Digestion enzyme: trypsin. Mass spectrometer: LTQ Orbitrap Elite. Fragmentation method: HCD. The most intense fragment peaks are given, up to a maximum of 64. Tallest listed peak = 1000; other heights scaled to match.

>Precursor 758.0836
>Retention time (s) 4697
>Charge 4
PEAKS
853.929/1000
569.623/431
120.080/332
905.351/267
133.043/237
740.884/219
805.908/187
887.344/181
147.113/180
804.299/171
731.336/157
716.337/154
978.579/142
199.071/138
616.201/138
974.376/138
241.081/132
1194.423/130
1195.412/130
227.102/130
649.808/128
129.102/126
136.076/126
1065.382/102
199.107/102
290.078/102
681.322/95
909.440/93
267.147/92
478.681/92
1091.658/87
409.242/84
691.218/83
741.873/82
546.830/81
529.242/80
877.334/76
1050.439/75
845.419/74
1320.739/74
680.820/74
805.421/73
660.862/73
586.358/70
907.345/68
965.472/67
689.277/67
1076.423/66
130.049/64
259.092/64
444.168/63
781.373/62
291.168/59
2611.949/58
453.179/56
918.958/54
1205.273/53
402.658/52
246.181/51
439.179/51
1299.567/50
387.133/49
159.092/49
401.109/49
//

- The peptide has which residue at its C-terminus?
  K = lysine.

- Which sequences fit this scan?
  IPGTC[Carbamidomethyl]C[Carbamidomethyl]DTC[Carbamidomethyl]EEPEC[Carbamidomethyl]NDITARLQYVK
Reliability: 90%
Other contenders: PIGTC[Carbamidomethyl]C[Carbamidomethyl]DTC[Carbamidomethyl]EEPEC[Carbamidomethyl]NDITARLQYVK (5%)
These differ by one swap of neighbours.

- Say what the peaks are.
  129.102 (y_1-H2O) | 133.043 (imm(C(cam))) | 136.076 (imm(Y)) | 147.113 (y_1) | 199.107 (int(EP-CO)) | 227.102 (int(EP)) | 241.081 (int(EE-H2O)) | 246.181 (y_2) | 259.092 (int(EE)) | 290.078 (int(C[Carbamidomethyl]E)) | 387.133 (int(PEC[Carbamidomethyl])) | 409.242 (y_3) | 529.242 (b_5) | 569.623 (y_14+++) | 616.201 (int(PEC[Carbamidomethyl]ND)) | 660.862 (y_11++) | 689.277 (b_6) | 691.218 (int(PGTC[Carbamidomethyl]C[Carbamidomethyl]D)) | 740.884 (y_12++) | 804.299 (b_7) | 845.419 (y_14-NH3++) | 853.929 (y_14++) | 887.344 (b_8-H2O) | 905.351 (b_8) | 909.440 (y_15-H2O++) | 978.579 (y_8) | 1065.382 (b_9) | 1091.658 (y_9) | 1194.423 (b_10) | 1320.739 (y_11)

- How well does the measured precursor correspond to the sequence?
  Error +0.6 ppm vs. calculated m/z 758.0831.